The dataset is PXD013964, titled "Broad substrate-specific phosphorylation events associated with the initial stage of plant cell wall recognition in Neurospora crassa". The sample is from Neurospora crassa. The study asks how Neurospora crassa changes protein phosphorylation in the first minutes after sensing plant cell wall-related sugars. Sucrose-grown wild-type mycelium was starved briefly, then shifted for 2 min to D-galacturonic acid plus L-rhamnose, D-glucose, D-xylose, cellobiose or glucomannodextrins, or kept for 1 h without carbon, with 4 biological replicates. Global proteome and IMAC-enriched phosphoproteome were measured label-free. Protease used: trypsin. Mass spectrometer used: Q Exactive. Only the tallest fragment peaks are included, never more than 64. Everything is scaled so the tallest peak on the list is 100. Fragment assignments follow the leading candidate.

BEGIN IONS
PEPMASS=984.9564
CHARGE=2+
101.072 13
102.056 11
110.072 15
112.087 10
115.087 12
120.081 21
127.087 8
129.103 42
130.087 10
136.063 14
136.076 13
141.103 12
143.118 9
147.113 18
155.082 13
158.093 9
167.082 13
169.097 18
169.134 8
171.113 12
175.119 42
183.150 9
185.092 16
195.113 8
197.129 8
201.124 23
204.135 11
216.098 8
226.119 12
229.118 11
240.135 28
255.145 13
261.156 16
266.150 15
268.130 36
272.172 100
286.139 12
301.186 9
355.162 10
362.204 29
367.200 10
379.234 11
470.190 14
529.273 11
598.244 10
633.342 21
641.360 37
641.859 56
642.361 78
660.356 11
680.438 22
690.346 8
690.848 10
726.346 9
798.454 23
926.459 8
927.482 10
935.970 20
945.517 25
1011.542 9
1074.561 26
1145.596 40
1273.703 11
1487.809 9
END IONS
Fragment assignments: 175.119 = y1, 272.172 = y2, 529.273 = y4, 642.361 = y5, 798.454 = y7, 945.517 = y8, 1074.561 = y9, 1145.596 = y10, 1273.703 = y11, 171.113 = b2, 158.093 = y1-NH3, 255.145 = y2-NH3, 240.135 = b3-H3PO4, 355.162 = b4-H3PO4, 470.190 = b5-H3PO4, 598.244 = b6-H3PO4, 726.346 = b7-H3PO4, 143.118 = a2, 935.970 = parent-H3PO4 2+, 101.072 = Imm-Q, 102.056 = Imm-E, 112.087 = Imm-R-NH3, 120.081 = Imm-F
Matches:
1. AVS[Phospho]DDQKAEFGVLQEPR [near certain]
Modifications: phosphorylation on S3; Precursor mass error: -0.4 ppm; Explained intensity: 46%; Species: Neurospora crassa; Cleavage: one end was not made by the enzyme